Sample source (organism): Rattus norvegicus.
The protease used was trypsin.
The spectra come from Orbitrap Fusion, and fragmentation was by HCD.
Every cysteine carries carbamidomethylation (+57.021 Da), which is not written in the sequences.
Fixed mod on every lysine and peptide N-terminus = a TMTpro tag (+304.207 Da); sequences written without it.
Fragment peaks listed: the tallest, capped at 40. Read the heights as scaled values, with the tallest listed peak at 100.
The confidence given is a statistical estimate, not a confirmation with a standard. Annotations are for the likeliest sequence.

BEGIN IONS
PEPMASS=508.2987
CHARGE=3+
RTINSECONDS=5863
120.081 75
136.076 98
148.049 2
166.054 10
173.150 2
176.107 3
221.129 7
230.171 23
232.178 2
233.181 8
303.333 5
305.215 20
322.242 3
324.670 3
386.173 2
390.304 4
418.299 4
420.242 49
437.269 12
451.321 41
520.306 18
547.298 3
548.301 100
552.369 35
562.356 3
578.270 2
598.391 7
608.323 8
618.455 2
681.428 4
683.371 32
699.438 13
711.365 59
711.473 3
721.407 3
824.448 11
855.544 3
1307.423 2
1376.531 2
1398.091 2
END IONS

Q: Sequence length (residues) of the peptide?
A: 7 residues.

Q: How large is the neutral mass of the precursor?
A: With 1.00728 as the proton mass, (m/z − 1.00728) × 3 = 1521.874 Da.

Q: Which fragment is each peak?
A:
| m/z | ion |
|---|---|
| 451.321 | y1 |
| 552.369 | y2 |
| 699.438 | y3 |
| 420.242 | b1 |
| 548.301 | b2 |
| 711.365 | b3 |
| 824.448 | b4 |
| 681.428 | y3-H2O |
| 520.306 | a2 |
| 683.371 | a3 |
| 120.081 | immonium F |
| 136.076 | immonium Y |
| 305.215 | tag ion |

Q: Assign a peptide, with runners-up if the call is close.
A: DQYLFTK
Confidence: 98%
Next best: nothing close

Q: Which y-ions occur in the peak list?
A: y1, y2 and y3.

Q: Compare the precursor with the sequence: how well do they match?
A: The m/z should be 508.2969 in theory, so the error is +3.6 ppm.